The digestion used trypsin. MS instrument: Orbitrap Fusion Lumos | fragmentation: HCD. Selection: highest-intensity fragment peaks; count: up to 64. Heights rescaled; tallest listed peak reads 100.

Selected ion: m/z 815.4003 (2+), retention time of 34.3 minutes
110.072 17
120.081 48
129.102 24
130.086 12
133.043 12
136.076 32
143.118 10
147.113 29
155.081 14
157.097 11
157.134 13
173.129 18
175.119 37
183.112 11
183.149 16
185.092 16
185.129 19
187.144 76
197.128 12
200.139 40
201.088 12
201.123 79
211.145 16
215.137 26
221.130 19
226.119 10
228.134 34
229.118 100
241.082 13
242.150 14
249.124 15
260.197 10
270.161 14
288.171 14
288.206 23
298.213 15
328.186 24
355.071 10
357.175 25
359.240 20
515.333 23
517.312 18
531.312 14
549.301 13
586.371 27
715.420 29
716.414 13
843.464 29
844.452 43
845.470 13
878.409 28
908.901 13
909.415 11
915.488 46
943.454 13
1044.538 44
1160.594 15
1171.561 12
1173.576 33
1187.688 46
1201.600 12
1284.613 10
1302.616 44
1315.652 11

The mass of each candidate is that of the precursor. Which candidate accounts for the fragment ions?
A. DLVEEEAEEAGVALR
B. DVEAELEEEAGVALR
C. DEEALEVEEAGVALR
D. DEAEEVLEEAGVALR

Answer: A
Compare the matched b and y ions: 13 for A, 7 for B, 7 for C and 7 for D.

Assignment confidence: high, 99%
Peak identities:
175.119 → y1
288.206 → y2
359.240 → y3
515.333 → y5
586.371 → y6
715.420 → y7
844.452 → y8
915.488 → y9
1044.538 → y10
1173.576 → y11
1302.616 → y12
229.118 → b2
328.186 → b3
1284.613 → y12-H2O
201.123 → a2
228.134 → internal-AGV
357.175 → internal-EAGV